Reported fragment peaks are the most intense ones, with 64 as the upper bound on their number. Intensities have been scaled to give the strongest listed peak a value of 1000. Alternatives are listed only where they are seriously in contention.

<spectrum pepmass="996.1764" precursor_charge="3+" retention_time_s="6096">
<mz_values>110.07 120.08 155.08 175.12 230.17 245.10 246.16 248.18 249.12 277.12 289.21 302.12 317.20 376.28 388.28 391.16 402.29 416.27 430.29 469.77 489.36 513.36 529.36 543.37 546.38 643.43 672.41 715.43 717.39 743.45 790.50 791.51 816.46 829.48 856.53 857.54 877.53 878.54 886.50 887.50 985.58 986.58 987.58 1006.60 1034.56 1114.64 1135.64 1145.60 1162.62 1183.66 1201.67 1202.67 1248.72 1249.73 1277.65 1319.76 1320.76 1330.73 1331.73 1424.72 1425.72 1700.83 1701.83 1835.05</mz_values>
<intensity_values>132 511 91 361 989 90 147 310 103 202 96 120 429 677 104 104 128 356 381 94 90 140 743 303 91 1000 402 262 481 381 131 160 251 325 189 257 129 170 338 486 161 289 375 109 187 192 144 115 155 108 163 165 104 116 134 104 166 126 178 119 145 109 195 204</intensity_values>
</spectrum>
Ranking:
#1 [TMT6plex]-SVIWNGPM[Oxidation]GVFEFDQFAVGTEAIAR, confident, 99%
Chemical formula: C134[13C]4H205N32[15N]O39S
Calculated mass: 2985.4898 Da
Precursor mass error: +5.9 ppm
Share of listed intensity explained: 46%
Bonds covered: 16 of 24
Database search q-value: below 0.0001
Residues the ladder does not order: P7-V10, F11-E12, G19-I23
Matched peaks: 175.12 = y1, 246.16 = y2, 717.39 = y7, 816.46 = y8, 887.50 = y9, 1034.56 = y10, 1162.62 = y11, 1277.65 = y12, 1424.72 = y13, 1700.83 = y15, 317.20 = b1, 416.27 = b2, 529.36 = b3, 715.43 = b4, 829.48 = b5, 886.50 = b6, 1145.60 = y11-NH3, 289.21 = a1, 388.28 = a2, 302.12 = internal GPM[Oxidation], 391.16 = internal FDQ, 120.08 = Imm-F, 230.17 = intact tag, 1425.72 = y13 isotope, 1701.83 = y15 isotope
Further peaks fit a co-eluting peptide: [TMT6plex]-SLLEALEQSFPGIK[TMT6plex], 2+, precursor 995.59. Ions: 376.28 = y1, 430.29 = b2, 489.36 = y2, 543.37 = b3, 546.38 = y3, 643.43 = y4, 672.41 = b4, 743.45 = b5, 790.50 = y5, 856.53 = b6, 877.53 = y6, 985.58 = b7

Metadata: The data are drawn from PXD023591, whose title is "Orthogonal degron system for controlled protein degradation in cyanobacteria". The analysed material came from Synechococcus elongatus PCC 7942 = FACHB-805. Acetone precipitation, TFE-assisted reduction/alkylation, trypsin/LysC digestion, C18 StageTip cleanup, TMT labelling and pooling; nanoLC C18 125-min gradient on Q Exactive HF-X, top-15 HCD DDA. Recorded for this sample: strain: PCC 7942; method: TMT labelling, nanoLC-MS/MS Q Exactive HF-X, HCD DDA; mixed conditions: uninduced, 2 h induced, 4 h induced degron system (3 replicates each). Proteolysis: trypsin.